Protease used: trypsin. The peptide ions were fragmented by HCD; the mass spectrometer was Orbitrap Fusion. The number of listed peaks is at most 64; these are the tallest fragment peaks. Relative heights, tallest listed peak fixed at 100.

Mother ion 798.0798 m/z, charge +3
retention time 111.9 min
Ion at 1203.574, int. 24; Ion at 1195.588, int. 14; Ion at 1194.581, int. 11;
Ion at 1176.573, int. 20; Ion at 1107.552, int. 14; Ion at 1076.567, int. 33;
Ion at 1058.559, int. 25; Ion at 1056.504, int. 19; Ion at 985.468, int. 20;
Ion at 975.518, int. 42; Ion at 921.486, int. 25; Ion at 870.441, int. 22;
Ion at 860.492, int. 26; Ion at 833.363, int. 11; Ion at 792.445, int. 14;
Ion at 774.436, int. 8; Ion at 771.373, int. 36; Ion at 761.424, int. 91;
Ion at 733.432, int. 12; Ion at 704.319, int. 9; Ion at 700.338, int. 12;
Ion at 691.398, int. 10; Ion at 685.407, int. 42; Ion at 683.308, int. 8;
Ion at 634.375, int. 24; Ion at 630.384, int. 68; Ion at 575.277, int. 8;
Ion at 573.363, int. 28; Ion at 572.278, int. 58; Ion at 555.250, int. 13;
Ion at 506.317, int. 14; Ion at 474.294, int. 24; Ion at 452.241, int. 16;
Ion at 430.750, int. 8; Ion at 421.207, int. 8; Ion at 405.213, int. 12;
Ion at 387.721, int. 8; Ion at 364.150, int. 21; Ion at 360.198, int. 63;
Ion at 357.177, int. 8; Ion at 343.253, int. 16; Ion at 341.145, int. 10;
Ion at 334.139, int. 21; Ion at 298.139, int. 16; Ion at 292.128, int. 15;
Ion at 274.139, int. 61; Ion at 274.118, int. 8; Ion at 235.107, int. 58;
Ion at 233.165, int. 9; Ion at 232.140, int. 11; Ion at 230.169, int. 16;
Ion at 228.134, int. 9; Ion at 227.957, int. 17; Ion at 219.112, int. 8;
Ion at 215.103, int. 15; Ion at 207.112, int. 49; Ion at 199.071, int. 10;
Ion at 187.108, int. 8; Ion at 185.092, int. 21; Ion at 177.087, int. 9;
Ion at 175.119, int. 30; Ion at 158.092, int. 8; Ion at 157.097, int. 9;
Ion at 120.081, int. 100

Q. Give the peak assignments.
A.
175.12,y1 +R
232.14,y2 +G
360.20,y3 +Q
572.28,y5 +PD
700.34,y6 +Q
771.37,y7 +A
870.44,y8 +V
985.47,y9 +D
1056.50,y10 +A
1203.57,y11 +F
474.29,b2 +[TMT6plex]-ML
573.36,b3 +V
630.38,b4 +G
761.42,b5 +M
860.49,b6 +V
975.52,b7 +D
1076.57,b8 +T
158.09,y1-NH3
555.25,y5-NH3
683.31,y6-NH3
1058.56,b8-H2O
733.43,a5
157.10,internal VG
187.11,internal VD-CO
215.10,internal VD
219.11,internal FA
334.14,internal FAD
341.15,internal QPD
357.18,internal ADVA
120.08,immonium F
230.17,whole tag

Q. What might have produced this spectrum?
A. [TMT6plex]-MLVGMVDTIFADVAQPDQGR
Estimated probability: 0.98

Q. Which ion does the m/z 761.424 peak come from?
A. m/z 761.424, ion b5, the first 5 residues (MLVGM), charge 1+.

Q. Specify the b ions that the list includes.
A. b2, b3, b4, b5, b6, b7 and b8.